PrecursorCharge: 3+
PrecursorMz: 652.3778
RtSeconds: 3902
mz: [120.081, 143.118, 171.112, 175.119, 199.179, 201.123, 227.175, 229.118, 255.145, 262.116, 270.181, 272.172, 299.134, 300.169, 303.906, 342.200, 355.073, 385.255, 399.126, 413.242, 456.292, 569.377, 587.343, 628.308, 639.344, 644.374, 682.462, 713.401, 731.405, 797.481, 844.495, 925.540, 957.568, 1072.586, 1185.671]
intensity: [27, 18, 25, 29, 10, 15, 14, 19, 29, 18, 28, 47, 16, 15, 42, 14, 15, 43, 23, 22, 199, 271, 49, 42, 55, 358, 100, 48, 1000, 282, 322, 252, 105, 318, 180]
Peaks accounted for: 143.118 = a2, 171.112 = b2, 175.119 = y1, 199.179 = internal-LL-CO, 201.123 = internal-IS, 227.175 = internal-LL, 229.118 = internal-LD, 270.181 = b3, 342.200 = internal-LLD, 587.343 = y5, 639.344 = b8-H2O, 644.374 = y6, 713.401 = y7-H2O, 731.405 = y7, 844.495 = y8, 957.568 = y9, 1072.586 = y10, 1185.671 = y11
Assignment: GLVASSAALLDLISGGEIIR (0.99)
PTMs: none | Molecular formula: C86H151N23O28 | Explained intensity: 64% | Backbone bonds with an ion: 10 of 19 | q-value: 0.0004 | Source protein: PCI domain-containing protein (PPAR00522_LOCUS5619, A0A7S0UQS6) | Order not fixed by the main ion series: G1-L2, A4-L9, G16-I19
Further peaks fit a co-eluting peptide: LWNDVFNAAQDLLALPR, charge 3, m/z 652.68; its peaks: 272.172 = y2, 300.169 = b2, 385.255 = y3, 456.292 = y4, 569.377 = y5, 628.308 = b5, 682.462 = y6, 797.481 = y7, 925.540 = y8

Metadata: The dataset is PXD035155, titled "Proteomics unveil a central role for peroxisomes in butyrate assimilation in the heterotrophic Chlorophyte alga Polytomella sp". Sample species: Polytomella sp. SAG 198.80. Recorded for this sample: strain: SAG 198.80; material: cells; medium: HAP medium with acetate (1 gC/L); time: exponential growth phase. The digesting enzyme was trypsin. The spectra were recorded on Q Exactive HF.